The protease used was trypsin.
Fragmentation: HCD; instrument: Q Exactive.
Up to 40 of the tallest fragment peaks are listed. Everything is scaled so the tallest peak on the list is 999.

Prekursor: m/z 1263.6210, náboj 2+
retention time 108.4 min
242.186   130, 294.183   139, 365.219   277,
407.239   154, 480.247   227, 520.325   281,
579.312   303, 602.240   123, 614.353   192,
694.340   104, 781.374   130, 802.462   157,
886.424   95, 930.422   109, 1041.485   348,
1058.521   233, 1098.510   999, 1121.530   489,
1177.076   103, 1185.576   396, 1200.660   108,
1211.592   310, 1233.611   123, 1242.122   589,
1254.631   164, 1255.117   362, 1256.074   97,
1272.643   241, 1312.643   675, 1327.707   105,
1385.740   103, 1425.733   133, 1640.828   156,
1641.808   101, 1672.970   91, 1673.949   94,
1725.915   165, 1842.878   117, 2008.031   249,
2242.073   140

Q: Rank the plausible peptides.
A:
1. [+43.0058]-LKPSSQSDNTITLGPYSDVDAFK (confidence 85%)

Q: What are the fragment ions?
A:
  294.183 y2
  365.219 y3
  480.247 y4
  579.312 y5
  694.340 y6
  781.374 y7
  1041.485 y9
  1098.510 y10
  1211.592 y11
  1312.643 y12
  1425.733 y13
  1640.828 y15
  1842.878 y17
  2242.073 y21
  1121.530 y21++
  1185.576 y22++
  886.424 b8
  1177.076 y22-NH3++
  1254.631 prec-H2O++
  1255.117 prec-NH3++
  602.240 internal PSSQSD

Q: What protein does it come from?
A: Dolichyl-diphosphooligosaccharide--protein glycosyltransferase subunit 1 (NEMVEDRAFT_v1g241029, A7RVR9), residues 185 to 207.